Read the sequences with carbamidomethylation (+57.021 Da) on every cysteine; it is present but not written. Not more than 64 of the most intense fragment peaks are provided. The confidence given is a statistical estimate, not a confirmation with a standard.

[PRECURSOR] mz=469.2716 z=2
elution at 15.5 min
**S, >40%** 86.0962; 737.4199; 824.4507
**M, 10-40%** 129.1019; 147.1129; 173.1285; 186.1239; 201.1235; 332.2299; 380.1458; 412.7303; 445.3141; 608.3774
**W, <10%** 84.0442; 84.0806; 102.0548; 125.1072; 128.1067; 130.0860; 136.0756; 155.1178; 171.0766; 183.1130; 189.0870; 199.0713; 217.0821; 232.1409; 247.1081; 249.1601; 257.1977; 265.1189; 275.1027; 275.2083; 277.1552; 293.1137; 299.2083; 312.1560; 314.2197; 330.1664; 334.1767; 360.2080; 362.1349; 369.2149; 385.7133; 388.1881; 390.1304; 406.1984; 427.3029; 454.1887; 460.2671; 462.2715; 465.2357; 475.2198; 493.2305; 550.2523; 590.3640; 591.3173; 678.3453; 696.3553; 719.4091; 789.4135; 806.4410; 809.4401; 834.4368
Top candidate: LSEYIGKK
Certainty: 0.99
Other possibilities: none
Modifications: none | Calculated monoisotopic mass: 936.5280 Da | Mass error: +0.7 ppm | Share of listed intensity explained: 93% | Bonds covered: 7 of 7 | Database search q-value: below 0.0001 | Neutral mass: 936.529 Da | Order not shown by the fragments: none
Fragment ions:
- 147.1129: y1 +K
- 275.2083: y2 +K
- 332.2299: y3 +G
- 445.3141: y4 +I
- 608.3774: y5 +Y
- 737.4199: y6 +E
- 369.2149: y6++
- 824.4507: y7 +S
- 412.7303: y7++
- 201.1235: b2 +LS
- 330.1664: b3 +E
- 493.2305: b4 +Y
- 129.1019: y1-H2O
- 130.0860: y1-NH3
- 257.1977: y2-H2O
- 314.2197: y3-H2O
- 427.3029: y4-H2O
- 719.4091: y6-H2O
- 360.2080: y6-H2O++
- 806.4410: y7-H2O
- 183.1130: b2-H2O
- 312.1560: b3-H2O
- 475.2198: b4-H2O
- 173.1285: a2
- 465.2357: a4
- 460.2671: prec-H2O++
- 186.1239: int GK
- 189.0870: int SE-CO
- 199.0713: int SE-H2O
- 217.0821: int SE
- 249.1601: int YI-CO
- 265.1189: int EY-CO
- 275.1027: int EY-H2O
- 277.1552: int YI
- 293.1137: int EY
- 299.2083: int IGK
- 334.1767: int YIG
- 362.1349: int SEY-H2O
- 380.1458: int SEY
- 388.1881: int EYI-H2O
- 406.1984: int EYI
- 462.2715: int YIGK
- 84.0442: imm E-H2O
- 84.0806: imm K-NH3
- 86.0962: imm L/I
- 102.0548: imm E
- 136.0756: imm Y

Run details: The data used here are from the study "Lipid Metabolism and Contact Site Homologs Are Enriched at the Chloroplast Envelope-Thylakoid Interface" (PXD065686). Taxon: Lathyrus oleraceus. Sample conditions: material: chloroplast membrane fraction; extract: sucrose gradient membrane fraction, in-gel tryptic digest. Proteolysis: trypsin. The mass spectrometer used for acquisition was Orbitrap Eclipse.